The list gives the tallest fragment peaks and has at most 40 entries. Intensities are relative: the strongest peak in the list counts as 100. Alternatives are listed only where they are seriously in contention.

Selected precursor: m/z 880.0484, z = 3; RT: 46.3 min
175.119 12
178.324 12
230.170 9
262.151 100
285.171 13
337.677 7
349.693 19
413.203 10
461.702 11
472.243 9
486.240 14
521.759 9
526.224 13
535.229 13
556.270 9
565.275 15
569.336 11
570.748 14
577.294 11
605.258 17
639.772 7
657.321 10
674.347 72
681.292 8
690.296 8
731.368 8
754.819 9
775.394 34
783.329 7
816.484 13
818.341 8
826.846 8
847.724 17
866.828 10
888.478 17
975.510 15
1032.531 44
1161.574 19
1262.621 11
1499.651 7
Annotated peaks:
m/z 175.119: y1
m/z 262.151: y2
m/z 577.294: y5
m/z 674.347: y6
m/z 337.677: y6²⁺
m/z 775.394: y7
m/z 888.478: y8
m/z 975.510: y9
m/z 1032.531: y10
m/z 1161.574: y11
m/z 1262.621: y12
m/z 535.229: b7²⁺
m/z 570.748: b8²⁺
m/z 657.321: y6-NH3
m/z 569.336: b3-H3PO4
m/z 285.171: b3-H3PO4²⁺
m/z 349.693: b4-H3PO4²⁺
m/z 461.702: b6-H2O²⁺
m/z 486.240: b7-H3PO4²⁺
m/z 526.224: b7-H2O²⁺
m/z 521.759: b8-H3PO4²⁺
m/z 565.275: b9-H3PO4²⁺
m/z 605.258: b9-H2O²⁺
m/z 639.772: b10-H3PO4²⁺
m/z 690.296: b11-H3PO4²⁺
m/z 754.819: b12-H3PO4²⁺
m/z 783.329: b13-H3PO4²⁺
m/z 826.846: b14-H3PO4²⁺
m/z 866.828: b14-H2O²⁺
m/z 413.203: PSLD internal
m/z 230.170: intact tag
Best hit: (tmt)-RNS(ph)EGSEASC(mmts)TEGSLTPSLDSR
Conf.: high
Mods: a TMT 6/10/11-plex tag on the N-terminus, phosphorylation on S3 and methylthio (MMTS) blocking on C10 | Formula: C97[13C]4H170N30[15N]O45PS2 | Explained intensity: 86% | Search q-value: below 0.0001

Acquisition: The sample was prepared from Mus musculus. Digestion of the proteins employed trypsin. Spectra from Orbitrap Fusion Lumos.